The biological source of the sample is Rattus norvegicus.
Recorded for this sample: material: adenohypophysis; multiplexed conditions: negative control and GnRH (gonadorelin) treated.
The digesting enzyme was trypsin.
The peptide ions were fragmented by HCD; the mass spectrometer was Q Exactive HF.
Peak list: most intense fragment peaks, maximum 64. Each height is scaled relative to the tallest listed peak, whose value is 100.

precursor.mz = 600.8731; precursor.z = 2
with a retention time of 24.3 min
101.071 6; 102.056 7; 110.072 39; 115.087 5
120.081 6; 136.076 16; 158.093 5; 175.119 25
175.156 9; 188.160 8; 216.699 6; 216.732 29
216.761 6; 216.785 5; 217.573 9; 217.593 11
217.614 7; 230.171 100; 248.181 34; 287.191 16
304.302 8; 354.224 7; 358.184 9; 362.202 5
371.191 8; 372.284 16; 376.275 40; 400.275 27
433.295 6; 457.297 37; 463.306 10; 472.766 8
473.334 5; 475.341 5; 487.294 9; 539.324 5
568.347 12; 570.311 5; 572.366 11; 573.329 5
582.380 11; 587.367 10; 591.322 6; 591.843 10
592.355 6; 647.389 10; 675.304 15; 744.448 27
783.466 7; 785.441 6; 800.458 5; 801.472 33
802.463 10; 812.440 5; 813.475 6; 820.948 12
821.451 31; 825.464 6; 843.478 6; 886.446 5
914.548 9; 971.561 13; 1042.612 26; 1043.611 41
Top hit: [+229.1629]-GLGPPSSK[+229.1629]
Probability: 0.99
Modifications: a TMT 6/10/11-plex tag on the N-terminus and a TMT 6/10/11-plex tag on K8
Molecular formula: C48[13C]8H95N11[15N]2O15
Calculated mass: 1199.7280 Da
Precursor error: +3.1 ppm
Share of listed intensity explained: 37%
Backbone bonds with an ion: 6 of 7
Peak annotations:
230.171 → cleaved tag
287.191 → b1
372.284 → a2
376.275 → y1
400.275 → b2
457.297 → b3
463.306 → y2
592.355 → parent-NH3++
647.389 → y4
744.448 → y5
801.472 → y6
825.464 → b7
914.548 → y7